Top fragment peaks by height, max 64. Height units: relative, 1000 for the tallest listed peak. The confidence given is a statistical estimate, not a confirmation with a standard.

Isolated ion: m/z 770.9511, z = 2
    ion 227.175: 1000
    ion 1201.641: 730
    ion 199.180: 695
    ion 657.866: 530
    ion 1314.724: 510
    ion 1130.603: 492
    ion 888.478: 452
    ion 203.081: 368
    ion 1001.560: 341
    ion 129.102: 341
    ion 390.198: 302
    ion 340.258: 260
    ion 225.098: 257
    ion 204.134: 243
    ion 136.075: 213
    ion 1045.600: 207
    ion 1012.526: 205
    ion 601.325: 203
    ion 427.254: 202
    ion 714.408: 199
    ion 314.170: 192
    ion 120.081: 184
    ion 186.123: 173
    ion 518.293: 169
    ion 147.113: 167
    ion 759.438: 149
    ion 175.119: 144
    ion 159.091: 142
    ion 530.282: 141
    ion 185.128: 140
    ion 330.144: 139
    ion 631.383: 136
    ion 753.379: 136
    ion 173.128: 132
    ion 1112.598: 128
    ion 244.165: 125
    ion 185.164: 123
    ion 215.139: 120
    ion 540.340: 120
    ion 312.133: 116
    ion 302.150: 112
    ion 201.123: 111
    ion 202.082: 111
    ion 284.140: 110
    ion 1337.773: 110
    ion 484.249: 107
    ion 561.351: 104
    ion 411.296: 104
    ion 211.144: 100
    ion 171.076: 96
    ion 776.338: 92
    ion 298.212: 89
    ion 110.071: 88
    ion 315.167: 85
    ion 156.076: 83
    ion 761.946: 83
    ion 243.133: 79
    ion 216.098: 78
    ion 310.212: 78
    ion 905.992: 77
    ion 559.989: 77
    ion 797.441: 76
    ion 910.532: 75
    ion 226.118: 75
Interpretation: ILLAELEQLKGQ(deam)GK [98%]
Mods: deamidation on Q12 | Molecular formula: C69H121N17O22 | Calculated mass: 1539.8872 Da | Precursor error: +0.3 ppm | Share of listed intensity explained: 67% | Bond coverage: 12 of 13 | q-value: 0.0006 | From protein: Vimentin (VIM, P08670) | Order taken from the database: G11-Q12
Peak labels:
    ion 227.175: 1000 "b2"
    ion 1201.641: 730 "y11"
    ion 199.180: 695 "a2"
    ion 657.866: 530 "y12++"
    ion 1314.724: 510 "y12"
    ion 1130.603: 492 "y10"
    ion 888.478: 452 "y8"
    ion 203.081: 368 "?"
    ion 1001.560: 341 "y9"
    ion 129.102: 341 "y1-H2O"
    ion 390.198: 302 "y4"
    ion 340.258: 260 "b3"
    ion 225.098: 257 "?"
    ion 204.134: 243 "y2"
    ion 136.075: 213 "?"
    ion 1045.600: 207 "?"
    ion 1012.526: 205 "?"
    ion 601.325: 203 "y11++"
    ion 427.254: 202 "int. LLAE"
    ion 714.408: 199 "y13++"
    ion 314.170: 192 "int. LAE"
    ion 120.081: 184 "?"
    ion 186.123: 173 "y2-H2O"
    ion 518.293: 169 "y5"
    ion 147.113: 167 "y1"
    ion 759.438: 149 "y7"
    ion 175.119: 144 "?"
    ion 159.091: 142 "?"
    ion 530.282: 141 "?"
    ion 185.128: 140 "int. LA"
    ion 330.144: 139 "?"
    ion 631.383: 136 "y6"
    ion 753.379: 136 "?"
    ion 173.128: 132 "?"
    ion 1112.598: 128 "y10-H2O"
    ion 244.165: 125 "?"
    ion 185.164: 123 "?"
    ion 215.139: 120 "int. EL-CO"
    ion 540.340: 120 "b5"
    ion 312.133: 116 "?"
    ion 302.150: 112 "?"
    ion 201.123: 111 "?"
    ion 202.082: 111 "?"
    ion 284.140: 110 "?"
    ion 1337.773: 110 "b12"
    ion 484.249: 107 "?"
    ion 561.351: 104 "?"
    ion 411.296: 104 "b4"
    ion 211.144: 100 "?"
    ion 171.076: 96 "?"
    ion 776.338: 92 "?"
    ion 298.212: 89 "int. LLA"
    ion 110.071: 88 "?"
    ion 315.167: 85 "y3-H2O"
    ion 156.076: 83 "?"
    ion 761.946: 83 "p-H2O++"
    ion 243.133: 79 "int. EL"
    ion 216.098: 78 "?"
    ion 310.212: 78 "?"
    ion 905.992: 77 "?"
    ion 559.989: 77 "?"
    ion 797.441: 76 "?"
    ion 910.532: 75 "b8"
    ion 226.118: 75 "?"

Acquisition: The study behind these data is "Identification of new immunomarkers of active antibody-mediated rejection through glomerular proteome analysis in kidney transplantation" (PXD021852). Taxonomy: Homo sapiens. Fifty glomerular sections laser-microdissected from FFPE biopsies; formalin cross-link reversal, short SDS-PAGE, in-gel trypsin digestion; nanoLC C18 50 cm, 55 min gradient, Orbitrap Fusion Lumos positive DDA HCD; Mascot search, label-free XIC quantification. Digestion enzyme: trypsin. Acquisition instrument: Orbitrap Fusion Lumos.